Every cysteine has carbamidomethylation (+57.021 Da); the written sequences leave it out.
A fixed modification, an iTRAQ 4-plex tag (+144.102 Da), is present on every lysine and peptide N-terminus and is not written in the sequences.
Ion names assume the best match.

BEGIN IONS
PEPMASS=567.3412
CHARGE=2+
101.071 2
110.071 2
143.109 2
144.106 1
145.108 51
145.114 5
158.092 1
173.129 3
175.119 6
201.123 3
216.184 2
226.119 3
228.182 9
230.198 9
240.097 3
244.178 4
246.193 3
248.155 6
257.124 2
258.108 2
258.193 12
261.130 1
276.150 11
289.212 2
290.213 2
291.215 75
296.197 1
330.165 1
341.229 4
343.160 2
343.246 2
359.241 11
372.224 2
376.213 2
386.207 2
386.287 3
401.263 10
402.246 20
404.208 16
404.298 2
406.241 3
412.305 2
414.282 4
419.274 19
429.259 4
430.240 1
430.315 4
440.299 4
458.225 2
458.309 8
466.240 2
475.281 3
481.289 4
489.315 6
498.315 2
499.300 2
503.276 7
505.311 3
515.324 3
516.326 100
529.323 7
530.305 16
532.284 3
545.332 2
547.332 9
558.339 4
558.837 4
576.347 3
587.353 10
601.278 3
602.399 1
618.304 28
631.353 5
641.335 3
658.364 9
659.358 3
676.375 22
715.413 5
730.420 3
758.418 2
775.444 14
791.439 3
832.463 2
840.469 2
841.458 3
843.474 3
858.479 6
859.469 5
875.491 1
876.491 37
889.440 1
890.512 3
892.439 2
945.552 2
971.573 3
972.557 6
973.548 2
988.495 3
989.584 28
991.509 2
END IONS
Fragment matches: Imm-Q 101.071; tag ion 145.108; internal TV-CO 173.129; internal TV 201.123; a1 230.198; internal EQ-H2O 240.097; internal QQ 257.124; internal EQ 258.108; b1 258.193; y1 291.215; internal TVE 330.165; b2-H2O 341.229; b2 359.241; y2-H2O 401.263; y2-NH3 402.246; y2 419.274; y6-NH3++ 430.240; a3 430.315; b3-H2O 440.299; internal TVEQ 458.225; b3 458.309; y3-H2O 529.323; y3-NH3 530.305; y3 547.332; precursor-H2O++ 558.339; precursor-H2O++ isotope 558.837; b4 587.353; y4-H2O 658.364; y4 676.375; b5 715.413; y5-NH3 758.418; y5 775.444; b6 843.474; y6-H2O 858.479; y6-NH3 859.469; y6 876.491
Call: ITVEQQK
Match confidence: 99%
Alternatives: none close
Chemical formula: C44[13C]6H88N12[15N]2O15 | Intensity explained: 53% | Bond coverage: 6 of 6 | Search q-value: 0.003 | From protein: Ras-related protein Rab-8A (Rab8a, P55258) | Protein positions: 191-197 | Protein's organism: Mus musculus | Neutral mass: 1132.668 Da | Order not fixed by the main ion series: none

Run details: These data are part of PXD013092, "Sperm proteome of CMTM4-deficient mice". Sample source (organism): Mus musculus. Proteolytic enzyme: trypsin. Acquisition was done on Q Exactive.